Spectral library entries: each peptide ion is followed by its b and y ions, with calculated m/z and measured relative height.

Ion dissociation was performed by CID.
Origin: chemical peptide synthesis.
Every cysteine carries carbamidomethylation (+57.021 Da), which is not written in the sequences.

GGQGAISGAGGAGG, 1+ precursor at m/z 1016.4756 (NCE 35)
1. 371.167; 20 = b5+
2. 389.178; 10 = y6+
3. 446.199; 80 = y7+
4. 484.251; 10 = b6+
5. 533.231; 450 = y8+
6. 571.283; 50 = b7+
7. 628.305; 50 = b8+
8. 646.315; 210 = y9+
9. 699.342; 240 = b9+
10. 717.353; 60 = y10+
11. 756.363; 150 = b10+
12. 774.374; 120 = y11+
13. 813.385; 210 = b11+
14. 884.422; 999 = b12+
15. 902.433; 60 = y12+
16. 941.444; 290 = b13+
17. 959.454; 20 = y13+

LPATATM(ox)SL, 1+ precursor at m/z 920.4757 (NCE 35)
1. 282.181; 34 = b3+
2. 366.169; 112 = y3+
3. 383.229; 146 = b4+
4. 454.266; 685 = b5+
5. 467.217; 303 = y4+
6. 538.254; 180 = y5+
7. 555.314; 494 = b6+
8. 639.302; 786 = y6+
9. 702.349; 887 = b7+
10. 710.339; 270 = y7+
11. 789.381; 887 = b8+
12. 807.392; 999 = y8+

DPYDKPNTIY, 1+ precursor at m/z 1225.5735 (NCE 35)
1. 376.150; 20 = b3+
2. 491.177; 70 = b4+
3. 607.309; 50 = y5+
4. 619.272; 50 = b5+
5. 735.404; 110 = y6+
6. 850.430; 60 = y7+
7. 931.416; 30 = b8+
8. 1013.494; 70 = y8+
9. 1044.500; 360 = b9+
10. 1110.547; 999 = y9+